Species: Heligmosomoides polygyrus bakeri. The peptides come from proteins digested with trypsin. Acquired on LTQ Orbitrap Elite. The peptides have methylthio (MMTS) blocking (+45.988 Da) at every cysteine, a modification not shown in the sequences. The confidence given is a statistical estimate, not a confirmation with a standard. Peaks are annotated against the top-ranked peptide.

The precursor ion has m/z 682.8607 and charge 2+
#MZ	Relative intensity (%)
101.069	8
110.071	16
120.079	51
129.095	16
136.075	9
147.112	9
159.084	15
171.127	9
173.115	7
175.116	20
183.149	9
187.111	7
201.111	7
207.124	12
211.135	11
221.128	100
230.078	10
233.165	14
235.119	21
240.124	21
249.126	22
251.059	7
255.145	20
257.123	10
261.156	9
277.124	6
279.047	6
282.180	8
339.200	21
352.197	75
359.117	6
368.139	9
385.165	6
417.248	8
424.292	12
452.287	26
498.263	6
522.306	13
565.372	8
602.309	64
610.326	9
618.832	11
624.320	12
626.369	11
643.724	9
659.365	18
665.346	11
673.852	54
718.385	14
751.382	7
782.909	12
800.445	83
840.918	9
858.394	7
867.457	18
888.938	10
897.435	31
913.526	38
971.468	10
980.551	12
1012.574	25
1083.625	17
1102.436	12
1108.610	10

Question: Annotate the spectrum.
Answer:
| m/z | ion |
|---|---|
| 101.069 | a1 |
| 110.071 | imm. H |
| 255.145 | y2 |
| 257.123 | b2 |
| 352.197 | y3 |
| 498.263 | b4 |
| 522.306 | y5 |
| 610.326 | y11-NH3 2+ |
| 618.832 | y11 2+ |
| 624.320 | b11 2+ |
| 659.365 | y6 |
| 673.852 | p-H2O 2+ |
| 867.457 | y8 |
| 980.551 | y9 |
| 1108.610 | y10 |

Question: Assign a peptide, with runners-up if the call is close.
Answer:
1. QQQLAHHGLPHV - very strong

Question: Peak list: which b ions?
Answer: b2, b4 and b11.

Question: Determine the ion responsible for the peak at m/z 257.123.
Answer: For m/z 257.123, the assignment is b2: the first 2 residues (QQ), charge 1+.

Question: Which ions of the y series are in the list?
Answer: y2, y3, y5, y6, y8, y9, y10 and y11.

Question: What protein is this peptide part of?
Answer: Myoglobin-1 (myb-1, G3C8V8), residues 165 to 176.